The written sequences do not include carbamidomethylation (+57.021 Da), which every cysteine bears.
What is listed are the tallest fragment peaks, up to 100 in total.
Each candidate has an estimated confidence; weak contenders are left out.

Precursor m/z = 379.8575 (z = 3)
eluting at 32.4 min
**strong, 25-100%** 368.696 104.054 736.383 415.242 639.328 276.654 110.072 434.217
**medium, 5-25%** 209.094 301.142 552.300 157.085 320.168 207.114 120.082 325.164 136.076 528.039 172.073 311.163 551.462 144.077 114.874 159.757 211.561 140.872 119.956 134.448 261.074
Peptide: NGVMPSHFSR(+6) 99%
Mods: a heavy SILAC label on R10
Elemental formula: C42[13C]6H74N16O14S
Calculated mass: 1136.5492 Da
Intensity explained: 70%
Species: Homo sapiens
Observed mass: 1136.551 Da
Residues whose order the peaks leave open: N1-G2, F8-R10
Annotation: 104.054 (imm. M), 110.072 (imm. H), 120.082 (imm. F), 144.077 (a2), 172.073 (b2), 276.654 (y4++), 311.163 (y5-H2O++), 320.168 (y5++), 368.696 (y6++), 415.242 (y3), 434.217 (y7++), 552.300 (y4), 639.328 (y5), 736.383 (y6)

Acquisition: The sample was sourced from Homo sapiens. Sample conditions: strain: SNU-5; material: cells; health: stomach cancer; fraction: fraction 7. Proteins were proteolysed with trypsin. The instrument in this experiment was Q Exactive; ions were fragmented by HCD.